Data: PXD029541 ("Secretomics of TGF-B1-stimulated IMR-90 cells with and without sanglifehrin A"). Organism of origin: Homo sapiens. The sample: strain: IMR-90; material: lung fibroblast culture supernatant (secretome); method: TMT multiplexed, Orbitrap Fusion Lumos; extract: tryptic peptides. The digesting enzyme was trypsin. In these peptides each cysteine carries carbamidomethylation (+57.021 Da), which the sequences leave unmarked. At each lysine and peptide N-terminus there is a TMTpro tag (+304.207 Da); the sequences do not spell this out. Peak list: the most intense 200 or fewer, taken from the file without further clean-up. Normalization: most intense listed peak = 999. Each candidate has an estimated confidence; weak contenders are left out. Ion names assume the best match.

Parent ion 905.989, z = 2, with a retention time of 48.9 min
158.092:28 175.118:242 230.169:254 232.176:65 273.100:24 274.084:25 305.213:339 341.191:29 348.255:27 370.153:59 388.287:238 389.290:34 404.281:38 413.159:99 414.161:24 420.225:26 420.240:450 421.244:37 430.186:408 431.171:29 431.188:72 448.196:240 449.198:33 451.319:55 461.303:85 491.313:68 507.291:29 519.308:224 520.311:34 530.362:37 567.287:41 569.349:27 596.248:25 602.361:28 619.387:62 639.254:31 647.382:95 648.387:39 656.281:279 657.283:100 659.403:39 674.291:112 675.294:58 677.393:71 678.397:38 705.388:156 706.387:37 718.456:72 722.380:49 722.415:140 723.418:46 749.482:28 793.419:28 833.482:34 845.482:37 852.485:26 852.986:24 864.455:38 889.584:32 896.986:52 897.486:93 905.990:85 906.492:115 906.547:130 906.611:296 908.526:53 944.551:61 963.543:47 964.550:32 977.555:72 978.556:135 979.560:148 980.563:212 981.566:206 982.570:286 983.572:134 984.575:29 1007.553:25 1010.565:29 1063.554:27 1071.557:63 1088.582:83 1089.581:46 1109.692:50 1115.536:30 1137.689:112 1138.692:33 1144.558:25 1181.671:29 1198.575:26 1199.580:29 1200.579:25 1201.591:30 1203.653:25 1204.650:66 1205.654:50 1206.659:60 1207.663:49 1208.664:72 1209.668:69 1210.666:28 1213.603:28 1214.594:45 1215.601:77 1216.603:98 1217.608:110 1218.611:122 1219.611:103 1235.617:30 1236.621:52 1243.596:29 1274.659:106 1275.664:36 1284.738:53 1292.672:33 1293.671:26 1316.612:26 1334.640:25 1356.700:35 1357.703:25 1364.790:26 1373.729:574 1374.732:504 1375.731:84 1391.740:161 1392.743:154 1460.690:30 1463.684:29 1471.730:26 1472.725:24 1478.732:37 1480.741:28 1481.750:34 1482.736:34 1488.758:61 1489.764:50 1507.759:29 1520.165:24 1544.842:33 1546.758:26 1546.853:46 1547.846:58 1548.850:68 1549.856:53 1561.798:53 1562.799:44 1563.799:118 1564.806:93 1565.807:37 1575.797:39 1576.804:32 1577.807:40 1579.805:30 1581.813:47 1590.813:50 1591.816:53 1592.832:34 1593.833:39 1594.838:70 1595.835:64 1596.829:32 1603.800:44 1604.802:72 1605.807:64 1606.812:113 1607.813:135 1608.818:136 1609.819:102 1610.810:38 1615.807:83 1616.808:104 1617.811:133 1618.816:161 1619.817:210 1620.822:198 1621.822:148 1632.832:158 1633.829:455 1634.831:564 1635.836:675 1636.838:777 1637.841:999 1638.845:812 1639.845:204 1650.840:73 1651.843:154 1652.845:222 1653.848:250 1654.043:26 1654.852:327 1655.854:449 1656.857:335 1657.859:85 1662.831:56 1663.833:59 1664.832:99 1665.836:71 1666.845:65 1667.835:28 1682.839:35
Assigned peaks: 175.118: y1, 448.196: y3, 674.291: y5, 1292.672: y7, 1391.740: y8, 420.240: b1, 519.308: b2, 705.388: b3, 1137.689: b4, 569.349: b4^2, 158.092: y1-NH3, 430.186: y3-H2O, 431.171: y3-NH3, 656.281: y5-H2O, 1088.582: y6-H2O, 1274.659: y7-H2O, 1373.729: y8-H2O, 491.313: a2, 677.393: a3, 1109.692: a4, 896.986: precursor-H2O^2, 905.990: precursor^2, 659.403: KPE internal, 718.456: VWK internal, 845.482: WKPE internal, 305.213: tag ion, 421.244: b1 isotope, 431.188: y3-H2O isotope, 449.198: y3 isotope, 520.311: b2 isotope, 657.283: y5-H2O isotope, 675.294: y5 isotope, 678.397: a3 isotope, 706.387: b3 isotope, 897.486: precursor-H2O^2 isotope, 906.492: precursor^2 isotope, 1089.581: y6-H2O isotope, 1138.692: b4 isotope, 1275.664: y7-H2O isotope, 1293.671: y7 isotope, 1374.732: y8-H2O isotope, 1375.731: y8-H2O 2nd isotope, 1392.743: y8 isotope
Proposed peptide: DVWKPEP(ox)CR
Confidence: 0.90
Other candidates: none
Mods: oxidation on P7
Molecular formula: C68[13C]14H129N17[15N]4O22S
Calculated monoisotopic mass: 1809.9693 Da
Share of listed intensity explained: 26%
Bond coverage: 6 of 8
Measured neutral mass: 1809.963 Da
Residues whose order the peaks leave open: P5-E6, P7-C8